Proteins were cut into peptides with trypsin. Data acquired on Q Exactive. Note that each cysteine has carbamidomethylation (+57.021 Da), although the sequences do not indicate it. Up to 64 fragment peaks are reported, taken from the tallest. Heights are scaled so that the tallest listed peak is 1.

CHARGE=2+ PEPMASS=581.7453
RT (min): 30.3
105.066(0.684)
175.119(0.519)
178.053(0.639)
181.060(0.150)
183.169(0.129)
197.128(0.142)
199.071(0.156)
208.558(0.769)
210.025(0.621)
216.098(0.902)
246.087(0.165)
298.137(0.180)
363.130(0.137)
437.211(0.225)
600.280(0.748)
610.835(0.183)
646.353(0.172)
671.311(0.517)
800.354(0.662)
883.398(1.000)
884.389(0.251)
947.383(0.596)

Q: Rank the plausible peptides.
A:
1. SQM(ox)EAYFDR, near certain

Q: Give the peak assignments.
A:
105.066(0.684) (?)
175.119(0.519) (y1)
178.053(0.639) (?)
181.060(0.150) (?)
183.169(0.129) (?)
197.128(0.142) (?)
199.071(0.156) (b2-NH3)
208.558(0.769) (?)
210.025(0.621) (?)
216.098(0.902) (b2)
246.087(0.165) (?)
298.137(0.180) (?)
363.130(0.137) (b3)
437.211(0.225) (y3)
600.280(0.748) (y4)
610.835(0.183) (?)
646.353(0.172) (?)
671.311(0.517) (y5)
800.354(0.662) (y6)
883.398(1.000) (?)
884.389(0.251) (?)
947.383(0.596) (y7)

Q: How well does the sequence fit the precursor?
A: By calculation the m/z is 581.7453, which means an error of 0.0 ppm.

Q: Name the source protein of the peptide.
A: DNA polymerase I (polA, A0A9R0P256), residues 770 to 778.

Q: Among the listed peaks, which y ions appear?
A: y1, y3, y4, y5, y6 and y7.